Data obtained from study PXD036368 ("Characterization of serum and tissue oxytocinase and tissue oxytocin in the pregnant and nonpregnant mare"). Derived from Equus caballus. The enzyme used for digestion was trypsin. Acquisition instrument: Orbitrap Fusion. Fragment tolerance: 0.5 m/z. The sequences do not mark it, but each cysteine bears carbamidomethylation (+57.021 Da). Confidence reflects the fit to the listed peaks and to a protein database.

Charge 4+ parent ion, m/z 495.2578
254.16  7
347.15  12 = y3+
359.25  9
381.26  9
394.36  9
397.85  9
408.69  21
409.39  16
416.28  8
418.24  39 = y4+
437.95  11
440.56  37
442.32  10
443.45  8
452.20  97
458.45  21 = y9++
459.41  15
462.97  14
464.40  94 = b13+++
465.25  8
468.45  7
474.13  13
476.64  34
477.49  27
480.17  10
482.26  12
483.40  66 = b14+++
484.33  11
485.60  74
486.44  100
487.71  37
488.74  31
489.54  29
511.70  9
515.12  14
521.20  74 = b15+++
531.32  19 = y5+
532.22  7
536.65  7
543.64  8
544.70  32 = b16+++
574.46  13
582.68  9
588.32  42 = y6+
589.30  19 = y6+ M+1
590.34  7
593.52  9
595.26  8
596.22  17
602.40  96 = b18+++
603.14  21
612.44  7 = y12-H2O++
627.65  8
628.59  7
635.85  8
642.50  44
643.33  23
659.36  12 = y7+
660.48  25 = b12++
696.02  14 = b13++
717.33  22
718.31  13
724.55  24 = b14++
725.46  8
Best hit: EDGKVHAVNLQQAGLADGR
Posterior probability: 99%
Modified residues: none; Calculated mass: 1977.0028 Da; Precursor mass error: -0.4 ppm; Intensity explained: 39%; Bonds covered: 7 of 18; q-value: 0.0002; From protein: Thrombospondin-3 (THBS3, A0A5F5PWI9); Taxon: Equus caballus; Residues the ladder does not order: E1-L10, D17-G18